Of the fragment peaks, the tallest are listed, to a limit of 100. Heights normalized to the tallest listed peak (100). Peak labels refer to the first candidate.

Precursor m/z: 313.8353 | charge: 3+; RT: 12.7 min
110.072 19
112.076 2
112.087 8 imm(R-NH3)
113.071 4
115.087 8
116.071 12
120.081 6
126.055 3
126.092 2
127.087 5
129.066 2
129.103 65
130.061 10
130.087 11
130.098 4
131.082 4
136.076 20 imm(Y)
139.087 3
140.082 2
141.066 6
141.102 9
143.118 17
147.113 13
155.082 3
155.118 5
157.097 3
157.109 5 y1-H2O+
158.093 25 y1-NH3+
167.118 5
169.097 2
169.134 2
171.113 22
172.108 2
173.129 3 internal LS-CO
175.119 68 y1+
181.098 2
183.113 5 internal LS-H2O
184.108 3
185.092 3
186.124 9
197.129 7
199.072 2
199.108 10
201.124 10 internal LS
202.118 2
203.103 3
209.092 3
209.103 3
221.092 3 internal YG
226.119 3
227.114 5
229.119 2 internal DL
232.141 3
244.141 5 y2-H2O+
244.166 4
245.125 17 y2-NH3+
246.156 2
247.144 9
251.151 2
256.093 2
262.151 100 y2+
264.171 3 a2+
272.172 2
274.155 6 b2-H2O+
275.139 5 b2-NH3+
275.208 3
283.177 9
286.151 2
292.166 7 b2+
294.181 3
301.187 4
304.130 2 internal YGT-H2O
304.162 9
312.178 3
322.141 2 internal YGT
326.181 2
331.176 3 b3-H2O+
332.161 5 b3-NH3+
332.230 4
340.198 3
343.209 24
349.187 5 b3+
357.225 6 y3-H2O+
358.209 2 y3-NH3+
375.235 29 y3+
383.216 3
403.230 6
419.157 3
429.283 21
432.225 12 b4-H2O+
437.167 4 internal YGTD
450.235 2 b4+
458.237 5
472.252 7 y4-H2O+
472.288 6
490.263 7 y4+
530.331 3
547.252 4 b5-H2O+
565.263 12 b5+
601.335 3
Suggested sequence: KYGTDLSR - 99%
Calculated mass: 938.4821 Da
Share of listed intensity explained: 47%
Bonds covered: 6 of 7
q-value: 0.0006
Protein: Sodium/potassium-transporting ATPase subunit alpha-1 (Atp1a1, Q8VDN2)
Species: Mus musculus
Residues whose order the peaks leave open: K1-Y2

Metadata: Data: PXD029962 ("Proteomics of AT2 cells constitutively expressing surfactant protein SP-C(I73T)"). Material from Mus musculus was analysed. Proteomic comparison of isolated lung alveolar type 2 cells from postnatal day 21 mice. Mice carry the surfactant protein C I73T knock-in mutation, with or without AT2-specific Emc3 deletion, and are compared with controls. The aim is to see how Emc3 loss changes the proteome altered by the mutation. Recorded for this sample: strain: C57BL/6J; material: isolated lung alveolar type 2 cells; genotype: wild type (WT/CreERT). Protein cleavage by trypsin. For these measurements the instrument was Q Exactive HF and fragmentation was done by HCD.